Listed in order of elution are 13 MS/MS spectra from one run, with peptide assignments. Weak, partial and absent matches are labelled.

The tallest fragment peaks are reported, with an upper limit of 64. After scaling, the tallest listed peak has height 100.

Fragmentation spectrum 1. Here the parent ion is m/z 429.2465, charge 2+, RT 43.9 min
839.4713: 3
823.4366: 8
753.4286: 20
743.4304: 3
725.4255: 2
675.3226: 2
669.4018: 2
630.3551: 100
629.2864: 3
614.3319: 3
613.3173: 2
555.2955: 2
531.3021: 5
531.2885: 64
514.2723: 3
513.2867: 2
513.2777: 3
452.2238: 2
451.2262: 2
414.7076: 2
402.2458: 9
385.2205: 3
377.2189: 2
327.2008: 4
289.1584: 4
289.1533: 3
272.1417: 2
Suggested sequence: NLVELNR [0.99]
Modified residues: none; Elemental formula: C36H64N12O12; Explained intensity: 74%; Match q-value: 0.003; From protein: Uncharacterized protein (A0A6M4B9T0)
Labelled peaks:
| m/z | ion |
|---|---|
| 289.16 | y2 |
| 327.20 | b3 |
| 385.22 | y3-NH3 |
| 402.25 | y3 |
| 513.28 | y4-H2O |
| 531.29 | y4 |
| 630.36 | y5 |
| 725.43 | y6-H2O |
| 743.43 | y6 |

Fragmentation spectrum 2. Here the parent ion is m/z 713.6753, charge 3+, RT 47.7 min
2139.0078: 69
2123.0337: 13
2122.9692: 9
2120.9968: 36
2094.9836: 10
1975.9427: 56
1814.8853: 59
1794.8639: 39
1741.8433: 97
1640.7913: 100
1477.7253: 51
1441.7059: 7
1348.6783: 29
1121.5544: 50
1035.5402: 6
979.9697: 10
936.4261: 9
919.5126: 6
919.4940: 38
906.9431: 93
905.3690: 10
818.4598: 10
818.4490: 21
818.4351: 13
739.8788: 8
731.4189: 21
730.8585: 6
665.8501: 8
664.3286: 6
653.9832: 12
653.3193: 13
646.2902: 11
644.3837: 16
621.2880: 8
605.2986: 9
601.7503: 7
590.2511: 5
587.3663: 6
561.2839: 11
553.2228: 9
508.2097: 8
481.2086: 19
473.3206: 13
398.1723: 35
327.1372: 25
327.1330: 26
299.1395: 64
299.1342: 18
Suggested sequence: YYATYENISDTSSGNK[+57.0215]LR [0.70]
Labelled peaks:
| m/z | ion |
|---|---|
| 299.14 | a2 |
| 327.13 | b2 |
| 398.17 | b3 |
| 473.32 | y3 |
| 481.21 | b4-H2O |
| 561.28 | y10++ |
| 587.37 | y4 |
| 644.38 | y5 |
| 730.86 | y13-NH3++ |
| 731.42 | y6 |
| 818.45 | y7 |
| 905.37 | b7 |
| 906.94 | y16++ |
| 919.49 | y8 |
| 979.97 | y17-NH3++ |
| 1121.55 | y10 |
| 1348.68 | y12 |
| 1477.73 | y13 |
| 1640.79 | y14 |
| 1741.84 | y15 |
| 1794.86 | y16-H2O |
| 1975.94 | y17 |
| 2139.01 | precursor |

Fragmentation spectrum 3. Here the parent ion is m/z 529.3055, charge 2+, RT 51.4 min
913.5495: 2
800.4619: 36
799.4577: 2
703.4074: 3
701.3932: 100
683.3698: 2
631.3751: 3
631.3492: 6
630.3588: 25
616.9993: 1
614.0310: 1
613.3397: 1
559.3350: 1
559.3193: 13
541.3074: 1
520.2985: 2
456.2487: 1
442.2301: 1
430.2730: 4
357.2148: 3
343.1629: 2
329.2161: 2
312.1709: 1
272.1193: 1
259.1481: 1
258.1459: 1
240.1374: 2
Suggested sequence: GSLVAAEAIAR [0.99]
Modified residues: none; Elemental formula: C45H80N14O15; Explained intensity: 88%; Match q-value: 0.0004; From protein: Baseplate protein J-like barrel domain-containing protein (A0A6M4B7M4)
Labelled peaks:
| m/z | ion |
|---|---|
| 240.14 | b3-H2O |
| 258.15 | b3 |
| 329.22 | a4 |
| 343.16 | internal AAEA |
| 357.21 | b4 |
| 430.27 | y4 |
| 520.30 | precursor-H2O++ |
| 541.31 | y5-H2O |
| 559.32 | y5 |
| 613.34 | y6-NH3 |
| 630.36 | y6 |
| 701.39 | y7 |
| 800.46 | y8 |
| 913.55 | y9 |

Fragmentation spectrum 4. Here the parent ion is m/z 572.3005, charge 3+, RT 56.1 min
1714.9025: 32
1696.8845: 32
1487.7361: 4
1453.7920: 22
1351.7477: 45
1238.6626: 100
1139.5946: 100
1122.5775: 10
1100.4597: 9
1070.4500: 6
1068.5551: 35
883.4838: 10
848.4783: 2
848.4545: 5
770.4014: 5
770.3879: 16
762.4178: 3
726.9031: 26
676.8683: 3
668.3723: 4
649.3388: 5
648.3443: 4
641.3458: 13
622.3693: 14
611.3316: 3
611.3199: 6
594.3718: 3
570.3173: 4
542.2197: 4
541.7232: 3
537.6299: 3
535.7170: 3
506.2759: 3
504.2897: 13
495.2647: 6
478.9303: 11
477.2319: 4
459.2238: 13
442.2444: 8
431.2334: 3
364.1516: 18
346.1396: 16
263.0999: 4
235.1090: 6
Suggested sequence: DFTLVAGQLEHSK[+57.0215]GR [0.70]
Labelled peaks:
| m/z | ion |
|---|---|
| 235.11 | a2 |
| 263.10 | b2 |
| 346.14 | b3-H2O |
| 364.15 | b3 |
| 442.24 | y7++ |
| 459.22 | b4-H2O |
| 477.23 | b4 |
| 504.29 | y4 |
| 506.28 | y8++ |
| 611.32 | y11-NH3++ |
| 641.35 | y5 |
| 726.90 | y13++ |
| 770.39 | y6 |
| 883.48 | y7 |
| 1068.56 | y9 |
| 1122.58 | y10-NH3 |
| 1139.59 | y10 |
| 1238.66 | y11 |
| 1351.75 | y12 |

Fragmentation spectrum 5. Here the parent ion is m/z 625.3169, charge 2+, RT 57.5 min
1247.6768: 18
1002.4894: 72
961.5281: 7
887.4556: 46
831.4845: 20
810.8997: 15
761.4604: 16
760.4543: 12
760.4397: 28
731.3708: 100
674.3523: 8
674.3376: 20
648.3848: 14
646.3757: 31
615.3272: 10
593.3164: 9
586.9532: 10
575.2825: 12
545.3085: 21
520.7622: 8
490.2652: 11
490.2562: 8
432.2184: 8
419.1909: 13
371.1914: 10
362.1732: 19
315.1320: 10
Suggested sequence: VFDGVGELEAGR via the M+1 peak [0.99]
Modified residues: none; Elemental formula: C54H85N15O19; Explained intensity: 56%; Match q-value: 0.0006
Labelled peaks:
| m/z | ion |
|---|---|
| 362.17 | b3 |
| 371.19 | internal LEAG |
| 419.19 | b4 |
| 432.22 | y4 |
| 545.31 | y5 |
| 575.28 | b6 |
| 674.35 | y6 |
| 731.37 | y7 |
| 887.46 | y9 |
| 1002.49 | y10 |

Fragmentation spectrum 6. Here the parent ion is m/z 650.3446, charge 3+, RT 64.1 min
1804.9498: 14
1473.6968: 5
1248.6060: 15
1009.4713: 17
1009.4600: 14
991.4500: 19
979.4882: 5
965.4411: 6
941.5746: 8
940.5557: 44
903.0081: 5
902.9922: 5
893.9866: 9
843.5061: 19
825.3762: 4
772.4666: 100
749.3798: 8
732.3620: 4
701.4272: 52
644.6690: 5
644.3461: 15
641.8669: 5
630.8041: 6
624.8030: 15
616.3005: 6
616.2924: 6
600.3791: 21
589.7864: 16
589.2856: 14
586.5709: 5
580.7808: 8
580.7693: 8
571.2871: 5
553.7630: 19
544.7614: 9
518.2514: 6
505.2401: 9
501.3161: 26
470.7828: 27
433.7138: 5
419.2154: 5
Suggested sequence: GSN[+0.9840]GLLHGTGNPAATVNLVR [0.50]; else GSNGLLHGTGN[+0.9840]PAATVNLVR [0.40]
Labelled peaks for the leading candidate:
| m/z | ion |
|---|---|
| 470.78 | y9++ |
| 501.32 | y4 |
| 505.24 | b11++ |
| 544.76 | b12-H2O++ |
| 553.76 | b12++ |
| 580.77 | b13-NH3++ |
| 589.29 | b13++ |
| 589.79 | b13++ isotope |
| 600.38 | y5 |
| 616.29 | b14-NH3++ |
| 624.80 | b14++ |
| 644.35 | precursor-H2O+++ |
| 644.67 | precursor-NH3+++ |
| 701.43 | y6 |
| 772.47 | y7 |
| 843.51 | y8 |
| 893.99 | y18-H2O++ |
| 902.99 | y18++ |
| 940.56 | y9 |
| 991.45 | b11-H2O |
| 1009.47 | b11 |
| 1248.61 | b14 |
| 1804.95 | y18 |

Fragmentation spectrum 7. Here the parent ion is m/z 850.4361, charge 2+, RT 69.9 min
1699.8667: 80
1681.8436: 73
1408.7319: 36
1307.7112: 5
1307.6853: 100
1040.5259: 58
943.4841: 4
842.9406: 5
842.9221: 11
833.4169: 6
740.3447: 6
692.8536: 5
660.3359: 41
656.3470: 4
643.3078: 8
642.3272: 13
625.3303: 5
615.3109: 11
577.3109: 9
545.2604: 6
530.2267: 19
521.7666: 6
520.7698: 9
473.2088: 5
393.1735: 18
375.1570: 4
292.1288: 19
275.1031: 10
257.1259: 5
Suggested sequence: QYTPGLPGDLIEDGPK [0.40]
Labelled peaks:
| m/z | ion |
|---|---|
| 275.10 | b2-NH3 |
| 292.13 | b2 |
| 393.17 | b3 |
| 473.21 | b4-NH3 |
| 520.77 | y10++ |
| 530.23 | b5-NH3 |
| 545.26 | y5 |
| 577.31 | y11++ |
| 642.33 | b6-H2O |
| 643.31 | b6-NH3 |
| 660.34 | b6 |
| 943.48 | y9 |
| 1040.53 | y10 |
| 1307.69 | y13 |
| 1408.73 | y14 |

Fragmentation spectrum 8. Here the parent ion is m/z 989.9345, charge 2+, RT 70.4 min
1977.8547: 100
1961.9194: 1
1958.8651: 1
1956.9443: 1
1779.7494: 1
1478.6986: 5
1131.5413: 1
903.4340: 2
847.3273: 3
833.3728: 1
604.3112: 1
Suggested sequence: TPDPSSMMPMPMASQVDR via the M+1 peak [0.60]
Labelled peaks:
| m/z | ion |
|---|---|
| 604.31 | y5 |
| 847.33 | b8 |
| 903.43 | y8 |
| 1131.54 | y10 |
| 1779.75 | y16 |
| 1977.85 | precursor |

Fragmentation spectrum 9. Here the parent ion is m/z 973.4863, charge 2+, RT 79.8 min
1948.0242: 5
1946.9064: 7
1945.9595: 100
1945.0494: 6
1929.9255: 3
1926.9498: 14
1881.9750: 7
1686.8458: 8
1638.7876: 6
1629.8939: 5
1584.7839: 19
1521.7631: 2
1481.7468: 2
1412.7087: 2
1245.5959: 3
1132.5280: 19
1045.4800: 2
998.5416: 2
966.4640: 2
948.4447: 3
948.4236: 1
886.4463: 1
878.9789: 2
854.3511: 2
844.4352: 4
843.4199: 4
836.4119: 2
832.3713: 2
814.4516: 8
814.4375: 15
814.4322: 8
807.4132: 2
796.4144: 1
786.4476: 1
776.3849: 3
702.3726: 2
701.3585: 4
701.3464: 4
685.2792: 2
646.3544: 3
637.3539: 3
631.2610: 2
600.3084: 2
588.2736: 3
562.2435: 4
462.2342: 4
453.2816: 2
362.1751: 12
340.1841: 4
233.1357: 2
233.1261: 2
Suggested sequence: M[+15.9949]ITPELIPSPFAAQGDKD [0.90]
Modified residues: oxidation on M1; Elemental formula: C86H136N20O29S; Explained intensity: 61%; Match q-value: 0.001; From protein: Tail fiber protein (A0AB39AI84)
Labelled peaks:
| m/z | ion |
|---|---|
| 233.14 | a2 |
| 340.18 | internal PEL |
| 362.18 | b3 |
| 562.24 | y5 |
| 588.27 | b5 |
| 637.35 | b6-CH4SO |
| 701.36 | b6 |
| 786.45 | a7 |
| 796.41 | b7-H2O |
| 814.44 | b7 |
| 843.42 | y16++ |
| 948.44 | y9 |
| 998.54 | b9 |
| 1132.53 | y11 |
| 1245.60 | y12 |
| 1584.78 | y15 |
| 1945.96 | precursor |

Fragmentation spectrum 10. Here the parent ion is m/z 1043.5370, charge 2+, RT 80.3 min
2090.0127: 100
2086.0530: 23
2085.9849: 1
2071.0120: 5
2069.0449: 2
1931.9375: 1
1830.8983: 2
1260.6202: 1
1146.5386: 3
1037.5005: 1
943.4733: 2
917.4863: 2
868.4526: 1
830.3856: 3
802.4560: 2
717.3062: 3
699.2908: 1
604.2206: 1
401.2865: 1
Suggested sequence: IDIQQGNVVTQDMIDQLR [0.30]
Labelled peaks:
| m/z | ion |
|---|---|
| 868.45 | b8 |
| 2086.05 | precursor |

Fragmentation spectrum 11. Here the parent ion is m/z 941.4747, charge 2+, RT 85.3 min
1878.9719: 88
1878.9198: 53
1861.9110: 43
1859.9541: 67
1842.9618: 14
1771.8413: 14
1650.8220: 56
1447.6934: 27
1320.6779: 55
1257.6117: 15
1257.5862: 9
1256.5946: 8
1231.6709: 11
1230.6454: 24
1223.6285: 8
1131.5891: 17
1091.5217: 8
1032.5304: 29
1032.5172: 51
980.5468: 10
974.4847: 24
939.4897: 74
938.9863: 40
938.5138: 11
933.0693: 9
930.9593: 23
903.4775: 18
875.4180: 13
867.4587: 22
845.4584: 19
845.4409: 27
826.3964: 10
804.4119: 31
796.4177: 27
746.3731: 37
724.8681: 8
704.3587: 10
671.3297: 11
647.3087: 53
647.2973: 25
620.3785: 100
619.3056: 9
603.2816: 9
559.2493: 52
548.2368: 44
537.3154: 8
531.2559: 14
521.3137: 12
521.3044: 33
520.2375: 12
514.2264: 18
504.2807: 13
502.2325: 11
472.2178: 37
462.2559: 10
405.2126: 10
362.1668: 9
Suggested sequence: DIWGSPGDALASTANYLK via the M+3 peak [0.90]
Modified residues: none; Elemental formula: C84H127N21O28; Explained intensity: 26%; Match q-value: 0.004
Labelled peaks:
| m/z | ion |
|---|---|
| 472.22 | b4 |
| 531.26 | a5 |
| 559.25 | b5 |
| 704.36 | y14++ |
| 796.42 | y7 |
| 867.46 | y8 |
| 930.96 | precursor-H2O++ |
| 980.55 | y9 |
| 1223.63 | y12 |
| 1320.68 | y13 |
| 1447.69 | y15-NH3 |
| 1650.82 | y16 |
| 1878.92 | precursor |

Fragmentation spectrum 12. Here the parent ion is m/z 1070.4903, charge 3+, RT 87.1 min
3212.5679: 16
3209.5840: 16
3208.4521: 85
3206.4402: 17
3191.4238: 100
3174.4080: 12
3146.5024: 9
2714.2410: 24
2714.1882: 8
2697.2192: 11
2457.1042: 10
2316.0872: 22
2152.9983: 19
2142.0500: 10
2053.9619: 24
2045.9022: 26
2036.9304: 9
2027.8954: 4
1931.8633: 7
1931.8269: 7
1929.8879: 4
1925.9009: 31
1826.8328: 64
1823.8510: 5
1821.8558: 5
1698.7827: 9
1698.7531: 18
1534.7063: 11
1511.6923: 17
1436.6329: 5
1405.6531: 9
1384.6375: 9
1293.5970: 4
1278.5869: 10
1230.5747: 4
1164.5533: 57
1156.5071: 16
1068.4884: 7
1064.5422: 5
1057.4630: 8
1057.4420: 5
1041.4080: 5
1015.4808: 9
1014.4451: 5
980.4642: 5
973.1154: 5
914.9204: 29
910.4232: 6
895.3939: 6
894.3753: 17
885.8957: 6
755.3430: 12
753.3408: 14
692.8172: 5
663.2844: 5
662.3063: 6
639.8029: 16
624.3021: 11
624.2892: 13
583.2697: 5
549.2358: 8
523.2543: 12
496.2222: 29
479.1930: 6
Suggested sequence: YNFAPDWYVQVGAYEQNPSNLETGN[+0.9840]GFK [0.85]
Modified residues: deamidation on N25; Elemental formula: C147H201N35O47; Explained intensity: 51%; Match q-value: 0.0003
Labelled peaks:
| m/z | ion |
|---|---|
| 479.19 | b4-NH3 |
| 496.22 | b4 |
| 523.25 | y5 |
| 624.30 | y6 |
| 639.80 | y12++ |
| 753.34 | y7 |
| 894.38 | b7 |
| 980.46 | y9 |
| 1057.44 | b8 |
| 1068.49 | y20-NH3++ |
| 1156.51 | b9 |
| 1164.55 | y11 |
| 1278.59 | y12 |
| 1384.64 | y25-NH3++ |
| 1511.69 | b13 |
| 1698.75 | y15 |
| 1826.83 | y17 |
| 1925.90 | y18 |
| 1931.86 | b16 |
| 2027.90 | b17-H2O |
| 2036.93 | y19-NH3 |
| 2045.90 | b17 |
| 2053.96 | y19 |
| 2153.00 | y20 |
| 2316.09 | y21 |
| 2457.10 | b21 |
| 2697.22 | y24-NH3 |
| 2714.24 | y24 |

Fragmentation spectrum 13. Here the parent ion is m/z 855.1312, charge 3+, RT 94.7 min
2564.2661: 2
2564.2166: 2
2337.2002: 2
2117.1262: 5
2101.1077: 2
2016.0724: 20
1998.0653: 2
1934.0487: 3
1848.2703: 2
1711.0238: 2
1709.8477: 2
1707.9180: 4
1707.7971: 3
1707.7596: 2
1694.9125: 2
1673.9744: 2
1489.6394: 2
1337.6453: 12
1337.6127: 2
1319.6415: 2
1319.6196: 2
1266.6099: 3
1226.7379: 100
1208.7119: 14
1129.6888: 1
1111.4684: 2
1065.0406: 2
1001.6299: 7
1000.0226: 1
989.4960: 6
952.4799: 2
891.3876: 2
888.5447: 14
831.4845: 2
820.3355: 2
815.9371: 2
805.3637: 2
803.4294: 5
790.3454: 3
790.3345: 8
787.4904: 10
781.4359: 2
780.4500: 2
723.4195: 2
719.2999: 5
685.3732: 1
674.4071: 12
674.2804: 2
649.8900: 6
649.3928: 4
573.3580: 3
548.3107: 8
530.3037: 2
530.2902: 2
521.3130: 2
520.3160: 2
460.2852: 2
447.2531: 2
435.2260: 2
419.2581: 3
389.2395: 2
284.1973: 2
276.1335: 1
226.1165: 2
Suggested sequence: LLGYTPSAN[+0.9840]AYNAPQLTLTLAELK [0.90]
Modified residues: deamidation on N9; Elemental formula: C117H187N27O37; Explained intensity: 76%; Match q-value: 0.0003
Labelled peaks:
| m/z | ion |
|---|---|
| 284.20 | b3 |
| 389.24 | y3 |
| 435.23 | internal LGYT |
| 447.25 | b4 |
| 460.29 | y4 |
| 520.32 | a5 |
| 530.30 | b5-H2O |
| 548.31 | b5 |
| 573.36 | y5 |
| 649.39 | y12++ |
| 649.89 | y12++ isotope |
| 674.41 | y6 |
| 787.49 | y7 |
| 803.43 | b8 |
| 888.54 | y8 |
| 989.50 | b10 |
| 1000.02 | y19-NH3++ |
| 1001.63 | y9 |
| 1129.69 | y10 |
| 1208.71 | y11-H2O |
| 1226.74 | y11 |
| 1266.61 | b12 |
| 1319.62 | b13-H2O |
| 1337.65 | b13 |
| 1998.07 | y19-H2O |
| 2016.07 | y19 |
| 2117.13 | y20 |
| 2337.20 | y22 |

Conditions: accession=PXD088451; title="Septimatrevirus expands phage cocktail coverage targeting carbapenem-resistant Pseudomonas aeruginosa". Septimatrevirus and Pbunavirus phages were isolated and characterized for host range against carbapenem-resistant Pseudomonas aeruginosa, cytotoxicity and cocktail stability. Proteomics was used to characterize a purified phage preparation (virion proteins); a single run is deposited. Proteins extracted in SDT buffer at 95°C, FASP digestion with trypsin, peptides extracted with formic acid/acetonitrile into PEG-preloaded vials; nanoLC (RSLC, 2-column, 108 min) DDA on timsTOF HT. Cleavage enzyme: trypsin. The instrument was timsTOF HT.